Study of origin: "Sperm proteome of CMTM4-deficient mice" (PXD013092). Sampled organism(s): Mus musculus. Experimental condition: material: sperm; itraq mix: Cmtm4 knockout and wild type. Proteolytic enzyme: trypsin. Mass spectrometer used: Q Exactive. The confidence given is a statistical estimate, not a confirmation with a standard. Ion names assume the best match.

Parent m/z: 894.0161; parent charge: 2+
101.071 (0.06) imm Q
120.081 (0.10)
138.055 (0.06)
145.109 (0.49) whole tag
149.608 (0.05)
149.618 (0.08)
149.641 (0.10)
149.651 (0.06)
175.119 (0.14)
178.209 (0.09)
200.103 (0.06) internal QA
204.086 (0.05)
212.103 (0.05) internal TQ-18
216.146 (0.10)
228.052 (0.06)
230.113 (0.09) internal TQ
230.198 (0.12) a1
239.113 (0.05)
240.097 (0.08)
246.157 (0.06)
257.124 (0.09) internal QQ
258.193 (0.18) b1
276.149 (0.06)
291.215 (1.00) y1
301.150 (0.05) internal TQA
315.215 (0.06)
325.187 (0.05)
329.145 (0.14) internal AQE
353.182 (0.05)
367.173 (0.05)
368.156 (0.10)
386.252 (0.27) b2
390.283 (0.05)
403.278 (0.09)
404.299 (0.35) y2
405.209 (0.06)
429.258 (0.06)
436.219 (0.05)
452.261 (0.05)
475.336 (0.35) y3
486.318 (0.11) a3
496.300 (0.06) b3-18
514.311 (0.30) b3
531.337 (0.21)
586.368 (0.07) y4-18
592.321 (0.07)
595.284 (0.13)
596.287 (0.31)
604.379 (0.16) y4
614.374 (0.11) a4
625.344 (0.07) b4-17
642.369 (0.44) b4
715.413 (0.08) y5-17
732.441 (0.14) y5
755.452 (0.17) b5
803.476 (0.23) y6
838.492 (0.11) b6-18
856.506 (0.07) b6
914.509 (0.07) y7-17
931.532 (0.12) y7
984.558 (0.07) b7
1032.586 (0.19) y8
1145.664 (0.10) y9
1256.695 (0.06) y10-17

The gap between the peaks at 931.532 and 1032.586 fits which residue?
Gap: 101.054 | Match: threonine (T) | Residue mass: 101.048

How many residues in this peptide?
Its length is 13 residues.

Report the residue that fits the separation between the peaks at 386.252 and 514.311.
A difference of 128.059 is observed; it matches glutamine (Q), residue mass 128.059.

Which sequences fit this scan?
[+144.1021]-LQQQLTQAQEALK[+144.1021] [high, 99%]

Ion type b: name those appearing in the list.
b1, b2, b3, b4, b5, b6 and b7.